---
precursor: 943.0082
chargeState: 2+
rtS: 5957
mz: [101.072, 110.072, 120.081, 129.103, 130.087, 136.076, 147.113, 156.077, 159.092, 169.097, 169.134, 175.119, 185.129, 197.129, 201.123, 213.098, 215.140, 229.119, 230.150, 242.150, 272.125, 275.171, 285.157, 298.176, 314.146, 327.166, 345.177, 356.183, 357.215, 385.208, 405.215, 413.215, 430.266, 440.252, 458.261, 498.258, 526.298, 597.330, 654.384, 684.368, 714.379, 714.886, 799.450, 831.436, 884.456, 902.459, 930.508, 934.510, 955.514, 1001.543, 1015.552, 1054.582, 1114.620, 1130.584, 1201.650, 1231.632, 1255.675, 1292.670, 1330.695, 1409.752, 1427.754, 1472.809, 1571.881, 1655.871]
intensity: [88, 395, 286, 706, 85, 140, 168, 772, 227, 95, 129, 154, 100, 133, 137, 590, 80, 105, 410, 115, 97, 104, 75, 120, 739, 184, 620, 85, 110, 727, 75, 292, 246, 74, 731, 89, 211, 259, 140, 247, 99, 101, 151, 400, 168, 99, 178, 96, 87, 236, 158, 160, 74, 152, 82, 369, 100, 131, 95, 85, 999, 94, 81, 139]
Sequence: TKDLPVTEAVFSALVTGH
ID confidence: 0.99
Mods: none
Chemical formula: C85H137N21O27
Theoretical neutral mass: 1883.9993 Da
Precursor mass error: +1.4 ppm
Intensity explained: 71%
Cleavages seen: 15 of 17
Fragment annotation: 156.077 [y(1)] | 213.098 [y(2)] | 314.146 [y(3)] | 413.215 [y(4)] | 526.298 [y(5)] | 684.368 [y(7)] | 831.436 [y(8)] | 930.508 [y(9)] | 1001.543 [y(10)] | 1130.584 [y(11)] | 1231.632 [y(12)] | 1330.695 [y(13)] | 1427.754 [y(14)] | 714.379 [y(14)++] | 1655.871 [y(16)] | 230.150 [b(2)] | 345.177 [b(3)] | 458.261 [b(4)] | 654.384 [b(6)] | 955.514 [b(9)] | 1054.582 [b(10)] | 1201.650 [b(11)] | 1472.809 [b(14)] | 1571.881 [b(15)] | 1409.752 [y(14)-H2O] | 327.166 [b(3)-H2O] | 440.252 [b(4)-H2O] | 430.266 [a(4)] | 169.134 [internal PV-CO] | 185.129 [internal AL] | 197.129 [internal PV] | 201.123 [internal VT] | 229.119 [internal DL] | 298.176 [internal PVT] | 357.215 [internal KDL] | 405.215 [internal AVFS] | 498.258 [internal PVTEA] | 110.072 [imm(H)] | 120.081 [imm(F)] | 714.886 [y(14)++ iso1]

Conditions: Source species: Homo sapiens. Recorded for this sample: material: bladder tissue; method: LC-MS/MS, Q Exactive HF. Dissociation method: HCD.